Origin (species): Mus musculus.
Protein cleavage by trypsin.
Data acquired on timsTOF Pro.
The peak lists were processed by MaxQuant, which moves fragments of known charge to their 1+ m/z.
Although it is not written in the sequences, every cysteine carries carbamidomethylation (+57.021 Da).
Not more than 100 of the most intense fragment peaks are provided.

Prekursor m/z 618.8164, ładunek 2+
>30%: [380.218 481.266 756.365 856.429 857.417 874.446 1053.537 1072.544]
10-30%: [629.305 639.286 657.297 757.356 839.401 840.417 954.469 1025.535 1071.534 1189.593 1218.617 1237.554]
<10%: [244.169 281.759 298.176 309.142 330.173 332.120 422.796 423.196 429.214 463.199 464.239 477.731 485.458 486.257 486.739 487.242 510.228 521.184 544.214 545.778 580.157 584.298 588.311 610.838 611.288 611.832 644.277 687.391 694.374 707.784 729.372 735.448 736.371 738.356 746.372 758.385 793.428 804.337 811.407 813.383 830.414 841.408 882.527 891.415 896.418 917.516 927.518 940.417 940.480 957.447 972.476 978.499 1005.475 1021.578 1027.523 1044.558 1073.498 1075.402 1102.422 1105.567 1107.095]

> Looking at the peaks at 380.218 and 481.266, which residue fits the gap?
It works out to 101.048, which fits threonine (T) (residue mass 101.048).

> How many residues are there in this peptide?
A total of 10 residues.

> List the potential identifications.
GIHDSFVTK[hydroxyisobutyryl]F
Conf.: 0.90

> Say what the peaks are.
380.22 is y2; 423.20 is b4; 429.21 is b8^2; 464.24 is y3-NH3; 481.27 is y3; 510.23 is b5; 629.31 is a6; 639.29 is b6-H2O; 657.30 is b6; 738.36 is b7-H2O; 756.37 is b7; 839.40 is b8-H2O; 857.42 is b8; 1053.54 is b9-H2O; 1071.53 is b9; 1072.54 is b9 13C

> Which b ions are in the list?
b4, b5, b6, b7, b8 and b9.